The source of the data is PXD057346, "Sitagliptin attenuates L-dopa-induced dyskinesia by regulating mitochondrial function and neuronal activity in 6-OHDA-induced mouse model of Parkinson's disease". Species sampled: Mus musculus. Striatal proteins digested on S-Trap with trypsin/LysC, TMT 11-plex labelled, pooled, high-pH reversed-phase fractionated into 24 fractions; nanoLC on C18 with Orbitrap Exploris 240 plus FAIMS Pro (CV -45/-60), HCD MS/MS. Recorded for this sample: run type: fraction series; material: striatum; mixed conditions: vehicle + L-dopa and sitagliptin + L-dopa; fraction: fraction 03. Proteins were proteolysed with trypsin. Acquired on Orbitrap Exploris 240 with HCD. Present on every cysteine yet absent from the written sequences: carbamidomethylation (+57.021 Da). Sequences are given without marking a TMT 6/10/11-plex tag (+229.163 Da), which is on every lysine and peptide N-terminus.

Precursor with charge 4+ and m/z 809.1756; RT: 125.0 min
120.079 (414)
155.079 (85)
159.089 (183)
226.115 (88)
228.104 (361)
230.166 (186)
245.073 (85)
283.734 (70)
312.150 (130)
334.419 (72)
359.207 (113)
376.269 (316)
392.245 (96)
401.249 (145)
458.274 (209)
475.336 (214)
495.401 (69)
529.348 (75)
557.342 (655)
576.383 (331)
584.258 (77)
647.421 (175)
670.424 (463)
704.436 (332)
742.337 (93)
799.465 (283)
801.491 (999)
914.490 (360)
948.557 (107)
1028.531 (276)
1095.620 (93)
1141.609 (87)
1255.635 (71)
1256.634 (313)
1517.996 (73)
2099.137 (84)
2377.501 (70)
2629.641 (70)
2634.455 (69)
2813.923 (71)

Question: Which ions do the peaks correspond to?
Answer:
imm F	120.079
internal PG	155.079
imm W	159.089
internal PGA	226.115
tag ion	230.166
internal ED	245.073
internal DPV	312.150
b(1)	359.207
y(1)	376.269
y(6)-H2O^2+	392.245
y(6)^2+	401.249
b(2)	458.274
y(2)	475.336
a(3)	529.348
b(3)	557.342
y(3)	576.383
internal PVDTGN	584.258
y(4)	647.421
b(4)	670.424
y(5)	704.436
b(5)	799.465
y(6)	801.491
b(6)	914.490
y(7)	948.557
b(7)	1028.531
y(8)	1095.620
b(8)	1141.609
b(9)	1256.634

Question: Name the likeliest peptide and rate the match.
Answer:
1. EVVLEDNLDPVDTGNWLFFPGATVK (prob. 0.99)